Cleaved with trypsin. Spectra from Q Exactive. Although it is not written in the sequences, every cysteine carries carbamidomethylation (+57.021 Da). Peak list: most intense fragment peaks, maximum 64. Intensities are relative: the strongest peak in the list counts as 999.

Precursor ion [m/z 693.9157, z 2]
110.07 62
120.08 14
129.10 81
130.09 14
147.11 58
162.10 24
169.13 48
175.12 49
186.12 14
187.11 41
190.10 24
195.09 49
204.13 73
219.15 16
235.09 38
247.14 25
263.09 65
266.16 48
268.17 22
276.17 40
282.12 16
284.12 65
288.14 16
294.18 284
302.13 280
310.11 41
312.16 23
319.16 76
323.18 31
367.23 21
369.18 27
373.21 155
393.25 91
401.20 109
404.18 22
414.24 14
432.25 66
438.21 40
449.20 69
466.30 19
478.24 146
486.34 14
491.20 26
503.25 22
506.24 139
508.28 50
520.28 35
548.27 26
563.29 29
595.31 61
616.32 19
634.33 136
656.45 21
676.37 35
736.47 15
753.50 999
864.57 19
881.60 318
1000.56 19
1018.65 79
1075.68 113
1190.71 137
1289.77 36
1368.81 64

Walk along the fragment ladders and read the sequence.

The neutral mass of the precursor (m/z 693.9157, 2+) is 1385.817 Da.

y series, reading in from the C-terminus, initial value water plus a proton (19.018):
y1 175.12: +156.10 = R
y? 486.34: +311.22 = an unresolved gap
y? 656.45: +170.11 = perhaps A + V, or G + L/I (order unknown)
y? 753.50: +97.05 = P
y? 881.60: +128.10 = K
y? 1018.65: +137.05 = H
y? 1075.68: +57.03 = G
y? 1190.71: +115.03 = D
y? 1289.77: +99.06 = V
MH+ minus the last y ion: 97.05 = P

b ladder, read from the N-terminal end, beginning with a proton (1.007):
b? 312.16: +311.15 = an unresolved gap
b? 369.18: +57.02 = G
b? 506.24: +137.06 = H
b? 634.33: +128.09 = K
b? 1000.56: +366.23 = an unresolved gap
Delta (MH+ - H2O - last b): 368.25 = an unresolved gap

The complement of y 486.34 lies 99.07 from b 1000.56: V
The complement of y 175.12 lies 212.15 from b 1000.56: perhaps L/I + V (order unknown)

So far the sequence reads PVDGHKP[gap 170.11]V[gap 212.15]R, with masses in place of the unread parts.

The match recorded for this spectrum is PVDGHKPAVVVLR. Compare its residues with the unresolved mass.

AV accounts for the 170.11 gap (calc. 170.106).
VL accounts for the 212.15 gap (calc. 212.152).
Its calculated mass is 1385.814 Da, and the precursor gives 1385.817.

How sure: 99%
Peaks accounted for:
ion	m/z
y1	175.12
y4	486.34
y6	656.45
y7	753.50
y8	881.60
y9	1018.65
y10	1075.68
y11	1190.71
y12	1289.77
b3	312.16
b4	369.18
b5	506.24
b6	634.33
b10	1000.56
y7-NH3	736.47
y8-NH3	864.57
b6-H2O	616.32
a2	169.13
a5	478.24
internal GH	195.09
internal HK	266.16
internal PAV	268.17
internal DGH	310.11
internal GHK	323.18
internal PAVV	367.23
internal DGHK	438.21
internal PAVVV	466.30
imm(H)	110.07